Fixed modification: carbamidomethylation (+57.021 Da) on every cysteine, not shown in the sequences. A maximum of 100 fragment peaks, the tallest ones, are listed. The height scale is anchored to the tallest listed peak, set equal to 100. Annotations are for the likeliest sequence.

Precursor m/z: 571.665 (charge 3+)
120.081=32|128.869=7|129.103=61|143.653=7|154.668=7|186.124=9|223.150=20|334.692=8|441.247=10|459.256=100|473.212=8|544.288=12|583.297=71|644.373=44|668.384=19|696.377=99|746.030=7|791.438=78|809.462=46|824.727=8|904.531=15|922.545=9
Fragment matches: y5 at 459.256, y7 +GK at 644.373, y8 +F at 791.438, y9 +L at 904.531, b6 at 583.297, b7 +L at 696.377, b8 +L at 809.462, b9 +L at 922.545, y1-H2O at 129.103, y2-H2O at 186.124, y5-H2O at 441.247, a7 at 668.384, immonium F at 120.081
Call: GARPSNLLLFGKPGTGK
Probability correct: 90%
Not ruled out: nothing close
Modified residues: none | Calculated mass: 1711.9733 Da | Intensity explained: 88% | Cleavages seen: 6 of 16 | Protein: ORC1-type DNA replication protein (cdc6-3, A0A060HIA6) | Residues: 60-76 | Species: Nitrososphaera viennensis | Stretches of unproven order: G1-N6, G11-K12, P13-K17

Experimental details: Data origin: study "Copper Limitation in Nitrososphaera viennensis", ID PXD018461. The sample originates from Nitrososphaera viennensis EN76. Biomass filtered, bead-beating lysis, TRIzol protein extraction, methanol/acetone wash, in-solution Lys-C/trypsin digestion, desalting; 0.5 µg peptides on EASY-Spray C18, label-free DDA HCD on Q Exactive Plus. The protease here was trypsin. Mass spectrometer used: Q Exactive Plus. Where isotope peaks gave a fragment's charge, it was converted to its singly charged m/z.